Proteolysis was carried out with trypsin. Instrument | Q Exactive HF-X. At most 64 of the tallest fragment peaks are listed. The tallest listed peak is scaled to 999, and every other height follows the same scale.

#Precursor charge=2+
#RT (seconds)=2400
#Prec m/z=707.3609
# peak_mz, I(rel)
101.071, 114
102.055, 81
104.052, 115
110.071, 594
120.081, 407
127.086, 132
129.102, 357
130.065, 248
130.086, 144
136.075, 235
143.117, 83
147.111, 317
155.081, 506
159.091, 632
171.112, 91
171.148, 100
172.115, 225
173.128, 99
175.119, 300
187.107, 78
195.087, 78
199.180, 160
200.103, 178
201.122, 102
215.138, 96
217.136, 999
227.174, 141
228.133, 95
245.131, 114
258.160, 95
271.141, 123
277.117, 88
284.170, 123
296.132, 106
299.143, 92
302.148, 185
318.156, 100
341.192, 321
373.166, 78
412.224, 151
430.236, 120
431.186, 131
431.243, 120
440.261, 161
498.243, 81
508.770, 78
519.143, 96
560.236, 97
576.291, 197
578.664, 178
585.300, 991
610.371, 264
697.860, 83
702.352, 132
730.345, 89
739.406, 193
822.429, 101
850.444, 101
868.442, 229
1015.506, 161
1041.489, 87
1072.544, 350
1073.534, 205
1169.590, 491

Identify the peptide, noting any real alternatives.
MIPGFEEGLVGHK, probability 0.99

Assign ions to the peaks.
y(1) +K (147.111) | y(2) +H (284.170) | y(3) +G (341.192) | y(4) +V (440.261) | y(6) +GL (610.371) | y(7) +E (739.406) | y(8) +E (868.442) | y(9) +F (1015.506) | y(10) +G (1072.544) | y(11) +P (1169.590) | y(11)++ (585.300) | b(2) +MI (245.131) | b(10) (1073.534) | y(1)-H2O (129.102) | y(1)-NH3 (130.086) | y(8)-H2O (850.444) | y(11)-H2O++ (576.291) | a(2) (217.136) | int. PG-CO (127.086) | int. GL-CO (143.117) | int. PG (155.081) | int. GL (171.112) | int. GH (195.087) | int. FE (277.117) | int. PGF (302.148) | int. PGFEE (560.236) | immonium E (102.055) | immonium M (104.052) | immonium H (110.071) | immonium F (120.081)

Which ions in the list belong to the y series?
y1, y2, y3, y4, y6, y7, y8, y9, y10 and y11.

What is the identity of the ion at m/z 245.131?
m/z 245.131 represents b(2), namely the first 2 residues (MI), charge 1+.

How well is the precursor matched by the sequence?
With a calculated m/z of 707.3634, the error comes to -3.5 ppm.